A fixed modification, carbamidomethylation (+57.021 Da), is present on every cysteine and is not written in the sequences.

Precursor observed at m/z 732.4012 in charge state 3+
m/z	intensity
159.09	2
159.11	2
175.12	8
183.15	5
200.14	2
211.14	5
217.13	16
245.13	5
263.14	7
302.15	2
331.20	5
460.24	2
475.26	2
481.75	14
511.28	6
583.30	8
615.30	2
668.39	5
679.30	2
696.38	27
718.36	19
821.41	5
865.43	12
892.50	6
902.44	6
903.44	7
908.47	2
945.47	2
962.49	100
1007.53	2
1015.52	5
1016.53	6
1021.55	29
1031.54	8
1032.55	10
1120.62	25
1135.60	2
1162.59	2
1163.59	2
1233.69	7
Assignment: LGQFHLPVEVIPFGWQATR 0.90
Modifications: none | Formula: C105H155N27O25 | Theoretical neutral mass: 2194.1687 Da | Precursor error: +5.9 ppm | Bonds covered: 10 of 18 | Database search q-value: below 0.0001 | From protein: Ribose-5-phosphate isomerase A (rpiA, A1B891)
Annotated peaks:
| m/z | ion |
|---|---|
| 159.09 | Imm-W |
| 175.12 | y1+ |
| 183.15 | LP-CO internal |
| 211.14 | LP internal |
| 217.13 | PF-CO internal |
| 245.13 | PF internal |
| 302.15 | PFG internal |
| 475.26 | y4+ |
| 481.75 | y8++ |
| 511.28 | b9++ |
| 583.30 | b5+ |
| 668.39 | a6+ |
| 696.38 | b6+ |
| 718.36 | y6+ |
| 865.43 | y7+ |
| 892.50 | b8+ |
| 945.47 | y8-NH3+ |
| 962.49 | y8+ |
| 1021.55 | b9+ |
| 1032.55 | y18-H2O++ |
| 1120.62 | b10+ |
| 1233.69 | b11+ |

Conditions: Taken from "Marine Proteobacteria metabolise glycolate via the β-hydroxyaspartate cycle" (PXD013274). organism=Paracoccus denitrificans PD1222. The sample: strain: PD1222; material: cells; time: mid-exponential phase; extract: SDS lysate, tryptic peptides (SP3). Enzyme: trypsin. Recorded on Q Exactive.